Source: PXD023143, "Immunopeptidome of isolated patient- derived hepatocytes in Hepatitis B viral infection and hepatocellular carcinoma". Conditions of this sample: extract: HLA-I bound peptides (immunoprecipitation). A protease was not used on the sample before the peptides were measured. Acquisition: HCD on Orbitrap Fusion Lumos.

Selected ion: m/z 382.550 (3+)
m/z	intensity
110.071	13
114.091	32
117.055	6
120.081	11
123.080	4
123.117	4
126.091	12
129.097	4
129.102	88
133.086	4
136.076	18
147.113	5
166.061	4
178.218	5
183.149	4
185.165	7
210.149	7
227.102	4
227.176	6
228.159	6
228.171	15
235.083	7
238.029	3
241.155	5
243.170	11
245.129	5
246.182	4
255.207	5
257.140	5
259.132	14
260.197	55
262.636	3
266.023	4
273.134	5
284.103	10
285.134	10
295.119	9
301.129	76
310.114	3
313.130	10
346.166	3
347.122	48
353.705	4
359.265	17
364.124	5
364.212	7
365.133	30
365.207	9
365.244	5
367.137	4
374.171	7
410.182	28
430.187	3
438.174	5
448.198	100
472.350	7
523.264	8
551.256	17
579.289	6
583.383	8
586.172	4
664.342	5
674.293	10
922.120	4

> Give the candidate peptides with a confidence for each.
1) YHFPELVKI | 0.99

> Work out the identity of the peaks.
448.198 b3, 301.129 b2, 260.197 y2, 114.091 y1-H2O, 136.076 imm(Y), 359.265 y3, 110.071 imm(H), 120.081 imm(F), 243.170 y2-NH3, 674.293 b5, 583.383 y5-H2O, 472.350 y4, 374.171 int. FPE, 273.134 a2, 430.187 b3-H2O

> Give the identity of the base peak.
m/z 448.198 is identified as b3, representing the first 3 residues (YHF), charge 1+.

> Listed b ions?
b2, b3 and b5.